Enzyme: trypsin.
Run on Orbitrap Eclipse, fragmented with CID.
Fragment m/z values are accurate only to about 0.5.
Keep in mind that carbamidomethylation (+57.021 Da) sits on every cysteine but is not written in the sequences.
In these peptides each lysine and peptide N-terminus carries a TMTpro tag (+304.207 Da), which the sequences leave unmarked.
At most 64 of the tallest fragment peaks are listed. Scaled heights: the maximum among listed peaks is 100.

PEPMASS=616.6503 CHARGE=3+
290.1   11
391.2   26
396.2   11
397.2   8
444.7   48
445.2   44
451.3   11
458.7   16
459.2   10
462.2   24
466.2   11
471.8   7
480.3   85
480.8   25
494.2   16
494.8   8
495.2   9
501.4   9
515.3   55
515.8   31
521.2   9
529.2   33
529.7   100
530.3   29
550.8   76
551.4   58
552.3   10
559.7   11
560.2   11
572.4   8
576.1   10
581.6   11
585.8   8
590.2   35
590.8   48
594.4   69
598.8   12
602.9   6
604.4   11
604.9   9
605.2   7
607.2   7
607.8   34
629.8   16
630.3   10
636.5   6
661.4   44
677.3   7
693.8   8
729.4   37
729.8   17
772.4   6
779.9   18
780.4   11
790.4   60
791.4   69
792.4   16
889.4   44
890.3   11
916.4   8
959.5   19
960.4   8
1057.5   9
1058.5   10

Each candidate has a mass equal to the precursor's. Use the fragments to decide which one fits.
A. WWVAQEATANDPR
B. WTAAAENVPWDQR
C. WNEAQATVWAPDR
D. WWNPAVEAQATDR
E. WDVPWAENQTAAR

Candidate D: WWNPAVEAQATDR. In terms of matched b and y ions, the counts are 3 for A, 1 for B, 2 for C, 15 for D and 1 for E.

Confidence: 99%
Labelled peaks:
290.1  y2
391.2  y3
445.2  y8 2+
462.2  y4
471.8  y9-H2O 2+
480.8  y9 2+
529.2  y10 2+
590.2  y5
594.4  b7 2+
629.8  b8 2+
661.4  y6
677.3  b2
693.8  b9 2+
729.4  b10 2+
772.4  y7-H2O
779.9  b11 2+
790.4  y7
791.4  b3
792.4  b3 iso1
889.4  y8
890.3  y8 iso1
959.5  b5
1057.5  y10
1058.5  b6